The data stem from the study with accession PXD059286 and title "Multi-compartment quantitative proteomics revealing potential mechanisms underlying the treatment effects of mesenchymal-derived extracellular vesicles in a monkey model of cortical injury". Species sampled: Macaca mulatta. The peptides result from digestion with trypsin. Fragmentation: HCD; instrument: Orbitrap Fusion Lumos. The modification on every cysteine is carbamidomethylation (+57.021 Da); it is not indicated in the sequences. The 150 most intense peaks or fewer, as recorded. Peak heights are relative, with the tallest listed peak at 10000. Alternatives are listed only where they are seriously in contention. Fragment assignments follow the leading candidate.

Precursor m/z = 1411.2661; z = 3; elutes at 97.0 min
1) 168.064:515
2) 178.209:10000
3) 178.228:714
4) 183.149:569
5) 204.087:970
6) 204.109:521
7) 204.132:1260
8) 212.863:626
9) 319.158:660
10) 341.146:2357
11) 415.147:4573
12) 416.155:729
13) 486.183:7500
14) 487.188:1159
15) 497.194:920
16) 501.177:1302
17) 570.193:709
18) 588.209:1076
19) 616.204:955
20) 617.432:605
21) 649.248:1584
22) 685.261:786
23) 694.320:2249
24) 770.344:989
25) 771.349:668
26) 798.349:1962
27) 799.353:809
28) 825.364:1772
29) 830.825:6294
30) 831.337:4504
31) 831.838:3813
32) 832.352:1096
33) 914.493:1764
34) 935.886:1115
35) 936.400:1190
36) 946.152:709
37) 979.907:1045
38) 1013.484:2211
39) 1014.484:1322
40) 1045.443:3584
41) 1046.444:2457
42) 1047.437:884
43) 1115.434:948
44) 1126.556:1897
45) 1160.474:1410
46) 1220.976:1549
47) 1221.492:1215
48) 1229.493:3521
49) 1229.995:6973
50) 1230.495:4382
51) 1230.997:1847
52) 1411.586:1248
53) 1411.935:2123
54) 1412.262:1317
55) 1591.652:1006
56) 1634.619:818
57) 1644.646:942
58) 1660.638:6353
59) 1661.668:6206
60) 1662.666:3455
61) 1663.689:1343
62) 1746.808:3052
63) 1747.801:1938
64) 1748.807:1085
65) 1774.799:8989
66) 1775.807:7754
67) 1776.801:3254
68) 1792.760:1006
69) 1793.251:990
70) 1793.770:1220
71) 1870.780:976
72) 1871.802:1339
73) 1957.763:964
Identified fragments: 204.132 is y2 +GK; 319.158 is y3 +D; 694.320 is y6 +SCK; 825.364 is y7 +M; 1045.443 is y9 +GY; 1160.474 is y10 +D; 1660.638 is y14; 830.825 is y14^2; 1870.780 is y16 +PL; 935.886 is y16^2; 1229.493 is y21^2; 415.147 is b4; 486.183 is b5 +A; 649.248 is b6 +Y; 1774.799 is b16; 1220.976 is y21-17^2; 1746.808 is a16; 341.146 is int(PDQ); 501.177 is int(PDQC); 588.209 is int(PDQCS); 616.204 is int(PCNED); 685.261 is int(PDQCSP); 487.188 is b5 isotope; 1046.444 is y9 isotope; 1229.995 is y21^2 isotope; 1230.495 is y21^2 2nd isotope; 1230.997 is y21^2 3rd isotope; 1747.801 is a16 isotope; 1748.807 is a16 2nd isotope; 1775.807 is b16 isotope; 1776.801 is b16 2nd isotope
Possible identities: {"[Gln->pyro-Glu]-QSTDAYPDLRSCVNAIPDQCSPLPCNEDGYMSCKDGK": 0.90}
Formula: C173H267N49O65S5
Matched intensity: 58%
Bonds covered: 12 of 36
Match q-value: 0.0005
Stretches of unproven order: Q1-D4, P7-I16, P17-S21, P22-L23, P24-E27, G29-Y30, S32-K34, G36-K37